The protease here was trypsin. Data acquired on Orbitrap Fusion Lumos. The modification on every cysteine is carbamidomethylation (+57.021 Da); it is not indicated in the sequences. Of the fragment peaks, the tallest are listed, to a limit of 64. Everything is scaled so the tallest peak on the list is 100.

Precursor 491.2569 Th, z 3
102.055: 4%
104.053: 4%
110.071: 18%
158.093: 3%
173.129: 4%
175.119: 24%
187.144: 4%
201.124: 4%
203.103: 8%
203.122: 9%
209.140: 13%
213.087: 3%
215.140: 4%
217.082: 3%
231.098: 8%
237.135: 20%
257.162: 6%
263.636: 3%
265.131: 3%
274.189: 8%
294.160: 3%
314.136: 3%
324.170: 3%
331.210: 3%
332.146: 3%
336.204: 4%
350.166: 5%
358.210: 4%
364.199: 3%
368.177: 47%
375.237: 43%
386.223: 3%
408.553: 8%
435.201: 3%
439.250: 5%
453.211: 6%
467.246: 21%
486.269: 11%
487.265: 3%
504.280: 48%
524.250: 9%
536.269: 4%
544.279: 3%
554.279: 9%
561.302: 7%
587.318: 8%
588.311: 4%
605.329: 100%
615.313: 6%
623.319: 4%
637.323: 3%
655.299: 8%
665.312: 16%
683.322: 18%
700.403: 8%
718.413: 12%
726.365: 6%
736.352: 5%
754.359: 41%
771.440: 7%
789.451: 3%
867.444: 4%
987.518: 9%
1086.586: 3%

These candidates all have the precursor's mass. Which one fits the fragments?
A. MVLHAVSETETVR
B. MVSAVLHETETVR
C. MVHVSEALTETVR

The answer is C. Compare the matched b and y ions: 6 for A, 6 for B and 13 for C.

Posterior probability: 99%
Labelled peaks: 102.055 is Imm-E; 104.053 is Imm-M; 110.071 is Imm-H; 158.093 is y1-17; 173.129 is internal TV-28; 175.119 is y1; 187.144 is internal LT-28; 201.124 is internal TV; 203.103 is internal TE-28; 203.122 is a2; 209.140 is internal VH-28; 213.087 is internal TE-18; 215.140 is internal LT; 217.082 is internal SE; 231.098 is internal TE; 237.135 is internal VH; 257.162 is y2-17; 274.189 is y2; 294.160 is y5-18^2+; 314.136 is internal TET-18; 324.170 is internal HVS; 332.146 is internal TET; 336.204 is internal VHV; 350.166 is b3-18; 358.210 is y3-17; 368.177 is b3; 375.237 is y3; 386.223 is y7-18^2+; 439.250 is a4; 453.211 is internal HVSE; 467.246 is b4; 486.269 is y4-18; 504.280 is y4; 536.269 is b5-18; 554.279 is b5; 587.318 is y5-18; 605.329 is y5; 665.312 is b6-18; 683.322 is b6; 700.403 is y6-18; 718.413 is y6; 726.365 is a7; 736.352 is b7-18; 754.359 is b7; 771.440 is y7-18; 789.451 is y7; 867.444 is b8; 987.518 is y9-18; 1086.586 is y10-18